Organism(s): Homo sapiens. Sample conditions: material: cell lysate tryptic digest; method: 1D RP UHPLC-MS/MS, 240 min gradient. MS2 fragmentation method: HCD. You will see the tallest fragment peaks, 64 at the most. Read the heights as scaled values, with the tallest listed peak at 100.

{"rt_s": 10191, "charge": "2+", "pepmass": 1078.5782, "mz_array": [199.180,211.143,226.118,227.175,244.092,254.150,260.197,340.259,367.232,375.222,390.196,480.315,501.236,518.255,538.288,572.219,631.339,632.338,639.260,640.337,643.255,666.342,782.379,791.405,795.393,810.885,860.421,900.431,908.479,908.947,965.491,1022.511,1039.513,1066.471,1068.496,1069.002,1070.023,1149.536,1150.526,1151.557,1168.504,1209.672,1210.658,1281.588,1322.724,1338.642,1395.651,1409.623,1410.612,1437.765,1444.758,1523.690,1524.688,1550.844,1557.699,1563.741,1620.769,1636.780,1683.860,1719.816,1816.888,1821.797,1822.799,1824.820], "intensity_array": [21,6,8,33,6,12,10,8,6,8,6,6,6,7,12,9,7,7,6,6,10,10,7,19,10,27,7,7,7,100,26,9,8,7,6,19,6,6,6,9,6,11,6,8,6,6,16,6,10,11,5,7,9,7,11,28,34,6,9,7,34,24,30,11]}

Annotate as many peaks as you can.
  260.197 y2+ +KL
  375.222 y3+ +D
  538.288 y4+ +Y
  666.342 y5+ +Q
  795.393 y6+ +E
  908.479 y7+ +L
  1039.513 y8+ +M
  1338.642 y11+ +GNQ
  1395.651 y12+ +G
  1563.741 y14+ +PA
  782.379 y14++
  1620.769 y15+ +G
  810.885 y15++
  1719.816 y16+ +V
  860.421 y16++
  1816.888 y17+ +P
  908.947 y17++
  965.491 y18++ +L
  227.175 b2+ +LI
  340.259 b3+ +L
  1150.526 y9-NH3+
  900.431 y17-NH3++
  199.180 a2+
  211.143 int. LP
  226.118 int. GPA
  254.150 int. PVG
  367.232 int. LPVG

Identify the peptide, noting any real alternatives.
LILPVGPAGGNQMLEQYDKL
Confidence in the match: very strong, 99%
Competing matches: none in contention

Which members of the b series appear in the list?
b2 and b3.

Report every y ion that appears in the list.
y2, y3, y4, y5, y6, y7, y8, y11, y12, y14, y15, y16, y17 and y18.